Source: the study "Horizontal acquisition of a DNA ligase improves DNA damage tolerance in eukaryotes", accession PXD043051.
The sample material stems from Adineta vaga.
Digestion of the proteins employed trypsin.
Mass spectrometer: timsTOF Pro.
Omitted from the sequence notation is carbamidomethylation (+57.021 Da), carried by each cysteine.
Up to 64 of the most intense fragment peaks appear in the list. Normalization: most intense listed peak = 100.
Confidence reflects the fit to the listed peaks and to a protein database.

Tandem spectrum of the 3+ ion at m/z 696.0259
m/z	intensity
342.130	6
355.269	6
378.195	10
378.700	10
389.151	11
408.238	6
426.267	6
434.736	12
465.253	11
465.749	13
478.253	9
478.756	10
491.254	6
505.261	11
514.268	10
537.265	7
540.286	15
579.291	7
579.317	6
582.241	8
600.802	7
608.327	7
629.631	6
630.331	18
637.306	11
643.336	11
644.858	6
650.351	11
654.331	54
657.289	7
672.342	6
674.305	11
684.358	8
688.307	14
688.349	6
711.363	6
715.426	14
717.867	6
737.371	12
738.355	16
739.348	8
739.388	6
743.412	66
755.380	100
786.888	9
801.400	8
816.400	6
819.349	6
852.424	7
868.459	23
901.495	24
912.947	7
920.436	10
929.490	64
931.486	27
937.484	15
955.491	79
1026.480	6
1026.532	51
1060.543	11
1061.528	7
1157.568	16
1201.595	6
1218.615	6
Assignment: KILCDLWMASITNDHIR (0.99)
Theoretical neutral mass: 2085.0500 Da | Share of listed intensity explained: 70% | Bonds covered: 10 of 16 | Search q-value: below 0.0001 | Observed mass: 2085.056 Da | Residues the ladder does not order: K1-L3, C4-D5, D14-R17
Matched peaks:
- 355.269: b3
- 378.195: y6++
- 389.151: LCD internal
- 408.238: y3-NH3
- 434.736: y7++
- 465.253: b7++
- 478.253: y8++
- 478.756: y8++ M+1
- 505.261: y9-NH3++
- 540.286: y4
- 579.291: y10++
- 600.802: b10-H2O++
- 630.331: b5
- 637.306: y5-NH3
- 654.331: y5
- 672.342: y11++
- 737.371: y6-H2O
- 738.355: y6-NH3
- 743.412: b6
- 755.380: y6
- 868.459: y7
- 901.495: a7
- 929.490: b7
- 937.484: y8-H2O
- 955.491: y8
- 1026.532: y9
- 1060.543: b8
- 1157.568: y10
- 1201.595: b10-NH3
- 1218.615: b10